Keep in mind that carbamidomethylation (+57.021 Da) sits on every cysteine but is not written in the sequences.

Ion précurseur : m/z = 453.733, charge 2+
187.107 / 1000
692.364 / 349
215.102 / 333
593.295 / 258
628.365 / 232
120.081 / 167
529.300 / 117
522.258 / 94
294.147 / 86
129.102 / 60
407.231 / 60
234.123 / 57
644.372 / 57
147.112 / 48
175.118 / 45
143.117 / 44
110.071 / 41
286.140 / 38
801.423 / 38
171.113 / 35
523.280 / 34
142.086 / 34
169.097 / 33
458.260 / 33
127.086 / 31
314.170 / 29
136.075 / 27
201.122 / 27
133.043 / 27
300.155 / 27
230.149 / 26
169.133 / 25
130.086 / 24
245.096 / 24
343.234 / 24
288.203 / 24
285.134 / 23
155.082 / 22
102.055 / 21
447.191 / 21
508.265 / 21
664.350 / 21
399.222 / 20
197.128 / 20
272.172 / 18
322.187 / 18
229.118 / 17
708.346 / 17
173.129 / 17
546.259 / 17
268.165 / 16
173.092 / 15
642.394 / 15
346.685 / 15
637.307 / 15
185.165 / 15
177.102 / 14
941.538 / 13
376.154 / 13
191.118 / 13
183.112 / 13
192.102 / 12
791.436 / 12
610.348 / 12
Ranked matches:
  DVVADLM(+15.99)K | very high, 99%
Mods: oxidation on M7
Bond coverage: 7 of 7
Labelled peaks:
187.107 / 1000 [a2]
692.364 / 349 [y6]
215.102 / 333 [b2]
593.295 / 258 [y5]
628.365 / 232 [y6-CH4SO]
120.081 / 167 [unknown]
529.300 / 117 [y5-CH4SO]
522.258 / 94 [y4]
294.147 / 86 [y2]
129.102 / 60 [y1-H2O]
407.231 / 60 [y3]
234.123 / 57 [unknown]
644.372 / 57 [unknown]
147.112 / 48 [y1]
175.118 / 45 [unknown]
143.117 / 44 [int(VA-CO)]
110.071 / 41 [unknown]
286.140 / 38 [int(VAD)]
801.423 / 38 [unknown]
171.113 / 35 [int(VA)]
523.280 / 34 [unknown]
142.086 / 34 [unknown]
169.097 / 33 [unknown]
458.260 / 33 [y4-CH4SO]
127.086 / 31 [unknown]
314.170 / 29 [b3]
136.075 / 27 [unknown]
201.122 / 27 [int(DL-CO)]
133.043 / 27 [unknown]
300.155 / 27 [int(ADL)]
230.149 / 26 [y2-CH4SO]
169.133 / 25 [unknown]
130.086 / 24 [y1-NH3]
245.096 / 24 [unknown]
343.234 / 24 [y3-CH4SO]
288.203 / 24 [unknown]
285.134 / 23 [unknown]
155.082 / 22 [unknown]
102.055 / 21 [unknown]
447.191 / 21 [int(ADLM(+15.99))]
508.265 / 21 [unknown]
664.350 / 21 [unknown]
399.222 / 20 [int(VADL)]
197.128 / 20 [unknown]
272.172 / 18 [unknown]
322.187 / 18 [unknown]
229.118 / 17 [int(DL)]
708.346 / 17 [unknown]
173.129 / 17 [unknown]
546.259 / 17 [unknown]
268.165 / 16 [unknown]
173.092 / 15 [unknown]
642.394 / 15 [unknown]
346.685 / 15 [y6++]
637.307 / 15 [unknown]
185.165 / 15 [unknown]
177.102 / 14 [unknown]
941.538 / 13 [unknown]
376.154 / 13 [int(DLM(+15.99))]
191.118 / 13 [unknown]
183.112 / 13 [unknown]
192.102 / 12 [unknown]
791.436 / 12 [y7]
610.348 / 12 [unknown]

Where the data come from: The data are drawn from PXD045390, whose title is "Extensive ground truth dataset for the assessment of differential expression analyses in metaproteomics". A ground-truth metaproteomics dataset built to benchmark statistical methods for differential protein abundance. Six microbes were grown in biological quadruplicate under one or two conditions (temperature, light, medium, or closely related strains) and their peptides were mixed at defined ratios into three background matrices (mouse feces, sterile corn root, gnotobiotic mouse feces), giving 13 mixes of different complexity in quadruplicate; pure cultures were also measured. Protease: trypsin. Setup: Orbitrap Exploris 480, HCD.